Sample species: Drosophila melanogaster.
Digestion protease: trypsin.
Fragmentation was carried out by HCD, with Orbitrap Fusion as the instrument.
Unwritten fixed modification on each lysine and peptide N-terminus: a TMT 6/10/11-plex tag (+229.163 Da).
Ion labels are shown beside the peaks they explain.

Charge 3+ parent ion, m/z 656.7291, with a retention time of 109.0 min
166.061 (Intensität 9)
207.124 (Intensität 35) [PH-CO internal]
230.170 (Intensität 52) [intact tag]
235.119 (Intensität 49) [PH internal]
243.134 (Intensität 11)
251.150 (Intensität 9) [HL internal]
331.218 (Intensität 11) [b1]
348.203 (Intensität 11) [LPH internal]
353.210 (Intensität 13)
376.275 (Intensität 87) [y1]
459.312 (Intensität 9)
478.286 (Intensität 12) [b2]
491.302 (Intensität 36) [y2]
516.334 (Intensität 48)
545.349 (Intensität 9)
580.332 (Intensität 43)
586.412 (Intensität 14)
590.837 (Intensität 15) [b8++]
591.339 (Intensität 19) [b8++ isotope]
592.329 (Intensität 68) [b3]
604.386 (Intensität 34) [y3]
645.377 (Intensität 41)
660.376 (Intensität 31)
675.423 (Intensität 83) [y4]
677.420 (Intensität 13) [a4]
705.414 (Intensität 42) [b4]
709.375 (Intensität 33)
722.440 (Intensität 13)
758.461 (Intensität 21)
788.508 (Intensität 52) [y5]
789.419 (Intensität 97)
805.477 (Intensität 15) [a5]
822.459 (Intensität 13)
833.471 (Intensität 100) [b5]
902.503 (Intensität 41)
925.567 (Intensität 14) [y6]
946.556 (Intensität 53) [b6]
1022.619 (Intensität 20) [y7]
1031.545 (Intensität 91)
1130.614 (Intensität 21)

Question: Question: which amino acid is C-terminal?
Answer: K, lysine.

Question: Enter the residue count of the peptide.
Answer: 13 residues in total.

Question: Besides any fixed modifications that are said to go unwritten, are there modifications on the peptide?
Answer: No, none.

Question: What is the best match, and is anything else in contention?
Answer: TFNLQLPHLAIDK
Probability correct: 0.99

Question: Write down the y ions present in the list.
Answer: y1, y2, y3, y4, y5, y6 and y7.

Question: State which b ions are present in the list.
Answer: b1, b2, b3, b4, b5, b6 and b8.

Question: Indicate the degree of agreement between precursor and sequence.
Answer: Error +2.3 ppm vs. calculated m/z 656.7276.

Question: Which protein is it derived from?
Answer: Protein EFR3 homolog cmp44E (stmA, Q8IGJ0), residues 647 to 659.